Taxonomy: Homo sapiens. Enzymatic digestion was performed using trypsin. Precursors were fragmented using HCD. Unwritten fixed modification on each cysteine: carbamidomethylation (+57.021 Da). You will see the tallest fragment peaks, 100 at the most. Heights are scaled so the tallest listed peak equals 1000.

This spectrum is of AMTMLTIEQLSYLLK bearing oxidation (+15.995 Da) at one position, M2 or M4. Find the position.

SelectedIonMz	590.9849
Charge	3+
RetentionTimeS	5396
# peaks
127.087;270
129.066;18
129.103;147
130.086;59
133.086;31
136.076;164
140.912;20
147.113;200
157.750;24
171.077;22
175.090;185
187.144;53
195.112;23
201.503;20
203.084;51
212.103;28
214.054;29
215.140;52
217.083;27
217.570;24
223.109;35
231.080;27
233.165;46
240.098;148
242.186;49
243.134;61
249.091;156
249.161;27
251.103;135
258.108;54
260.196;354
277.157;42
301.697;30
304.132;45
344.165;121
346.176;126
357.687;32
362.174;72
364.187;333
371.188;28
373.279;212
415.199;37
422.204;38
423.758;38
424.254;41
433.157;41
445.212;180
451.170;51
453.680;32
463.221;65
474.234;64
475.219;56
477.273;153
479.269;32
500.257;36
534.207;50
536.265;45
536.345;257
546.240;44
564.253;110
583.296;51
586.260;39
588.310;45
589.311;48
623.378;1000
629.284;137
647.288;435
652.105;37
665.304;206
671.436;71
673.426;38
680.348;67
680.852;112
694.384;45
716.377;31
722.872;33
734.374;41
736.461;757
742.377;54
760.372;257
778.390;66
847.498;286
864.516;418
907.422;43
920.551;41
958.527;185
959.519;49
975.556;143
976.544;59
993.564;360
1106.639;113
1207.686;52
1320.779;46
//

Evidence: b2 at 203.084 and b3 at 304.132. Fits M4. Does not fit M2. Modified at M4: AMTM[Oxidation]LTIEQLSYLLK.

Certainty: 99%
Annotation: 129.10 -> y1-H2O; 130.09 -> y1-NH3; 136.08 -> imm(Y); 147.11 -> y1; 175.09 -> a2; 187.14 -> y3^2+; 203.08 -> b2; 215.14 -> int(LT); 223.11 -> int(SY-CO); 231.08 -> int(TM[Oxidation]-H2O); 240.10 -> int(EQ-H2O); 242.19 -> y2-H2O; 243.13 -> int(IE); 249.09 -> int(TM[Oxidation]); 249.16 -> int(YL-CO); 251.10 -> int(SY); 258.11 -> int(EQ); 260.20 -> y2; 277.16 -> int(YL); 304.13 -> b3; 344.17 -> int(TM[Oxidation]L-H2O); 346.18 -> int(LSY-H2O); 362.17 -> int(TM[Oxidation]L); 364.19 -> int(LSY); 373.28 -> y3; 423.76 -> y7-H2O^2+; 424.25 -> y7-NH3^2+; 433.16 -> b4-H2O; 451.17 -> b4; 463.22 -> int(TM[Oxidation]LT); 477.27 -> int(LSYL); 500.26 -> b5-CH4SO; 536.35 -> y4; 546.24 -> b5-H2O; 564.25 -> b5; 623.38 -> y5; 647.29 -> b6-H2O; 665.30 -> b6; 736.46 -> y6; 760.37 -> b7-H2O; 778.39 -> b7; 847.50 -> y7-NH3; 864.52 -> y7; 907.42 -> b8; 975.56 -> y8-H2O; 976.54 -> y8-NH3; 993.56 -> y8; 1106.64 -> y9; 1207.69 -> y10; 1320.78 -> y11